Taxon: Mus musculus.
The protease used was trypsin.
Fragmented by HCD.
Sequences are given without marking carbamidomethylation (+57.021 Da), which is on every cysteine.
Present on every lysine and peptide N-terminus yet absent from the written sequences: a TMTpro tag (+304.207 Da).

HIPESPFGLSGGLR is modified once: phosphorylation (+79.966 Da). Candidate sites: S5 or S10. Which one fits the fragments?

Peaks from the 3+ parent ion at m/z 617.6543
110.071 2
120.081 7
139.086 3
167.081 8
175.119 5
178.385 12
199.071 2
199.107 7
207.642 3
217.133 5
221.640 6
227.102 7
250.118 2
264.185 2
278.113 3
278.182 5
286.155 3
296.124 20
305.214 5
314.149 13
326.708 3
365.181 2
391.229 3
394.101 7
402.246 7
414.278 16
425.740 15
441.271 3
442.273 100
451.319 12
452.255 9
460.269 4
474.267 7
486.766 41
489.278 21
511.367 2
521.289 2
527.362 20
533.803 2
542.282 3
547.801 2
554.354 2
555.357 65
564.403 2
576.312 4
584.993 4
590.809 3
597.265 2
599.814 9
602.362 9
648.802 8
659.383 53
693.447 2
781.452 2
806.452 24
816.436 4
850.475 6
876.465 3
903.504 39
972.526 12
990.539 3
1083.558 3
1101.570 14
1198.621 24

Compatible with y7 at 659.383, y8 at 806.452 and y9 at 903.504: S5. Not compatible: S10. The site is S5, and the peptide is written HIPES[+79.9663]PFGLSGGLR.

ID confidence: firm
Labelled peaks:
- 110.071: Imm-H
- 120.081: Imm-F
- 175.119: y1
- 199.107: int(PE-28)
- 221.640: b1^2+
- 227.102: int(PE)
- 278.182: b2^2+
- 305.214: intact tag
- 326.708: b3^2+
- 391.229: b4^2+
- 394.101: int(PES[+79.9663])
- 402.246: y4
- 414.278: a1
- 425.740: b5-98^2+
- 442.273: b1
- 452.255: y9^2+
- 474.267: b6-98^2+
- 486.766: y10-98^2+
- 489.278: y5
- 527.362: a2
- 547.801: b7-98^2+
- 555.357: b2
- 576.312: b8-98^2+
- 584.993: precursor-98^3+
- 599.814: y12-98^2+
- 602.362: y6
- 648.802: y12^2+
- 659.383: y7
- 781.452: b4
- 806.452: y8
- 850.475: b5-98
- 903.504: y9
- 972.526: y10-98
- 1101.570: y11-98
- 1198.621: y12-98